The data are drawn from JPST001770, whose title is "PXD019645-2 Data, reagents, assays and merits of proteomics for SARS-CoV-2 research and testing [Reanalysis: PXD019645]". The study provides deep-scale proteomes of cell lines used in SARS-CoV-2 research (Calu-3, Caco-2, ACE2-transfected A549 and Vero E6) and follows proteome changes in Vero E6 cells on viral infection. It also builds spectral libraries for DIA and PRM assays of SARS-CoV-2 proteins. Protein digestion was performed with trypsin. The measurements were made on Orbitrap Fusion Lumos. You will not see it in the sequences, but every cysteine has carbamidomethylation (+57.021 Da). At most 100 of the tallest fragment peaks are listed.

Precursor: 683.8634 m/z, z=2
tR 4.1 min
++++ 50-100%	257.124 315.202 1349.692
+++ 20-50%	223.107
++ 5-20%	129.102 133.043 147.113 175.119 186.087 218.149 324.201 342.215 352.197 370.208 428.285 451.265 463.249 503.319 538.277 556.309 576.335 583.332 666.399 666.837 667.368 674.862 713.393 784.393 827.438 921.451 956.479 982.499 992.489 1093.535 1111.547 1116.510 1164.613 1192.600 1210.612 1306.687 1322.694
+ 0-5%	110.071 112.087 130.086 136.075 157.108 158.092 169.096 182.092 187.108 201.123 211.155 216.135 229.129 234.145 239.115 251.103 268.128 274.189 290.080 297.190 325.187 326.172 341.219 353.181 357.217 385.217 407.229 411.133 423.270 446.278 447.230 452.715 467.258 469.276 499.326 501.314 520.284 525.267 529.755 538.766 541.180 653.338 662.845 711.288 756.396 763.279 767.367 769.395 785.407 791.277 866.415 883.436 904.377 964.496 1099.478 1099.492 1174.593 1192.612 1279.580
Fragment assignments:
175.12: y1+
274.19: y2+
583.33: y5+
769.40: y7+
883.44: y8+
982.50: y9+
1111.55: y10+
1210.61: y11+
385.22: b3+
784.39: b7+
921.45: b8+
992.49: b9+
1093.54: b10+
1192.61: b11+
157.11: y1-H2O+
158.09: y1-NH3+
866.42: y8-NH3+
964.50: y9-H2O+
467.26: b4-NH3+
767.37: b7-NH3+
452.72: b8-NH3++
538.77: b10-NH3++
1174.59: b11-H2O+
756.40: a7+
1164.61: a11+
674.86: p-H2O++
110.07: imm H
112.09: imm R-NH3
Best match: RVEVNGEHATVR
Estimated probability: 99%
Modified residues: none | Elemental formula: C56H95N21O19 | Calculated mass: 1365.7113 Da | Error: +0.7 ppm | Intensity explained: 22% | Backbone bonds with an ion: 10 of 11 | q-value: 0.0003 | Residues the ladder does not order: G6-E7